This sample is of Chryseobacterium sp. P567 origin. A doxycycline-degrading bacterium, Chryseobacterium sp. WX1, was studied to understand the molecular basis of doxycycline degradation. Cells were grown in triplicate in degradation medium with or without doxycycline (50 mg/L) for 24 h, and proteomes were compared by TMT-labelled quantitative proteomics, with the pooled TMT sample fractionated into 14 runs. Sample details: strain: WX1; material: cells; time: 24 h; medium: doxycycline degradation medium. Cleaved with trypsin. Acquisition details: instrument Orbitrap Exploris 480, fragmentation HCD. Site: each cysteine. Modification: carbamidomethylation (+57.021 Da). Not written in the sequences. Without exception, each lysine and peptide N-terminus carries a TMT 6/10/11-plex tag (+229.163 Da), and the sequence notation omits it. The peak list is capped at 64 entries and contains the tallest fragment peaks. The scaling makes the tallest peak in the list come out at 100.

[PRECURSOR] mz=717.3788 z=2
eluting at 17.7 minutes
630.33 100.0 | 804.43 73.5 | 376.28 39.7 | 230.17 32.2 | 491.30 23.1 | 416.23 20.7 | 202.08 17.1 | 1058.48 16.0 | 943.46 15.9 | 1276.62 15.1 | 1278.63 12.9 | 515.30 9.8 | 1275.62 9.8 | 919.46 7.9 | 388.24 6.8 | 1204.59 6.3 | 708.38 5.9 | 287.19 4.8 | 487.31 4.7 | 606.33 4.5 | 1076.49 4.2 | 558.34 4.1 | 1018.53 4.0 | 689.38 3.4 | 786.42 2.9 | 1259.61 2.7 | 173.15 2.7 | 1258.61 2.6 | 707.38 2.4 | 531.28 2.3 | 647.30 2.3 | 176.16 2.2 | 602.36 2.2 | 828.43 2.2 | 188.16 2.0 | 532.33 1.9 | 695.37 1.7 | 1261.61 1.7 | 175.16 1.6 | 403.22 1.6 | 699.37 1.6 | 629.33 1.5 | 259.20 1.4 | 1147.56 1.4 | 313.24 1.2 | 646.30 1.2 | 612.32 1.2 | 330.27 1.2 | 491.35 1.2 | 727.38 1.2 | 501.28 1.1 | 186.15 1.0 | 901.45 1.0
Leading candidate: GEVDPTDDK
How sure: 0.99
Modified residues: only the fixed ones
Formula: C55[13C]8H102N12[15N]2O23
Calculated monoisotopic mass: 1432.7451 Da
Share of listed intensity explained: 78%
Backbone bonds with an ion: 8 of 8
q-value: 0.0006
Source protein: OmpA family protein (EU348_04355, A0A411DJA8)
Neutral mass: 1432.743 Da
Residues whose order the peaks leave open: none
Annotation:
630.33 100.0 = b4 | 804.43 73.5 = y5 | 376.28 39.7 = y1 | 230.17 32.2 = cleaved tag | 491.30 23.1 = y2 | 416.23 20.7 = b2 | 202.08 17.1 = unassigned | 1058.48 16.0 = b8 | 943.46 15.9 = b7 | 1276.62 15.1 = unassigned | 1278.63 12.9 = unassigned | 515.30 9.8 = b3 | 1275.62 9.8 = unassigned | 919.46 7.9 = y6 | 388.24 6.8 = a2 | 1204.59 6.3 = unassigned | 708.38 5.9 = p-H2O²⁺ | 287.19 4.8 = b1 | 487.31 4.7 = a3 | 606.33 4.5 = y3 | 1076.49 4.2 = unassigned | 558.34 4.1 = unassigned | 1018.53 4.0 = y7 | 689.38 3.4 = unassigned | 786.42 2.9 = y5-H2O | 1259.61 2.7 = unassigned | 173.15 2.7 = unassigned | 1258.61 2.6 = unassigned | 707.38 2.4 = y4 | 531.28 2.3 = unassigned | 647.30 2.3 = unassigned | 176.16 2.2 = unassigned | 602.36 2.2 = unassigned | 828.43 2.2 = b6 | 188.16 2.0 = unassigned | 532.33 1.9 = unassigned | 695.37 1.7 = unassigned | 1261.61 1.7 = unassigned | 175.16 1.6 = unassigned | 403.22 1.6 = unassigned | 699.37 1.6 = unassigned | 629.33 1.5 = unassigned | 259.20 1.4 = a1 | 1147.56 1.4 = y8 | 313.24 1.2 = unassigned | 646.30 1.2 = unassigned | 612.32 1.2 = b4-H2O | 330.27 1.2 = unassigned | 491.35 1.2 = unassigned | 727.38 1.2 = b5 | 501.28 1.1 = unassigned | 186.15 1.0 = unassigned | 901.45 1.0 = y6-H2O